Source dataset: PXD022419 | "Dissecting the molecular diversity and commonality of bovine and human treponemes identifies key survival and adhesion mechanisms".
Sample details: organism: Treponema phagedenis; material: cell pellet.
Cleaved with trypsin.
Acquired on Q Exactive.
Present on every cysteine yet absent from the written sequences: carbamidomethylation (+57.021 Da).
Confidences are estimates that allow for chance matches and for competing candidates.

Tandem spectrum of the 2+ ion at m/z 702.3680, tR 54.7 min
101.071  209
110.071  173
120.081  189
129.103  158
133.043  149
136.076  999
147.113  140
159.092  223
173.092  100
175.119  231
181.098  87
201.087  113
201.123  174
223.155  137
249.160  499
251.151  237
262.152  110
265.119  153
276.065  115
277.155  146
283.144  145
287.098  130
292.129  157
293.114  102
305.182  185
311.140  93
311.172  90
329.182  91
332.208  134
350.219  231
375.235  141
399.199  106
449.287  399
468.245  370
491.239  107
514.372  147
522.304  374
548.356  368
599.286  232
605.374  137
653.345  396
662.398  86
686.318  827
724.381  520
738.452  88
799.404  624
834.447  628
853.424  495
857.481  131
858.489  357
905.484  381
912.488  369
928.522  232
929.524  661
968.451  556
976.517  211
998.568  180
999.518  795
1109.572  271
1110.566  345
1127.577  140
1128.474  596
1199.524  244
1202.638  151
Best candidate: IYQSLISMYGTK [99%]
Modified residues: none
Formula: C64H102N14O19S
Calculated mass: 1402.7166 Da
Precursor mass error: +3.4 ppm
Matched intensity: 37%
Order not shown by the fragments: I1-Y2, G10-T11
Interpreted peaks:
m/z 136.076: immonium Y
m/z 686.318: y6
m/z 999.518: y9
m/z 799.404: y7
m/z 249.160: a2
m/z 468.245: y4
m/z 912.488: y8
m/z 1110.566: y10-18 iso1
m/z 1109.572: y10-18
m/z 599.286: y5
m/z 101.071: immonium Q
m/z 305.182: y3
m/z 129.103: y1-18
m/z 277.155: b2
m/z 147.113: y1
m/z 1127.577: y10
m/z 329.182: internal QSL
m/z 311.172: internal QSL-18
Another precursor seems to contribute: HIVVVGGGDAACDEAMFLSR/3 at m/z 702.00, with y1 175.119, b2 251.151, y2 262.152, b3 350.219, y3 375.235, b4 449.287, y4 522.304, b5 548.356, b6 605.374, y5 653.345, b7 662.398, y6 724.381, b9 834.447, y7 853.424, b10 905.484, y8 968.451, b11 976.517, y9 1128.474, y10 1199.524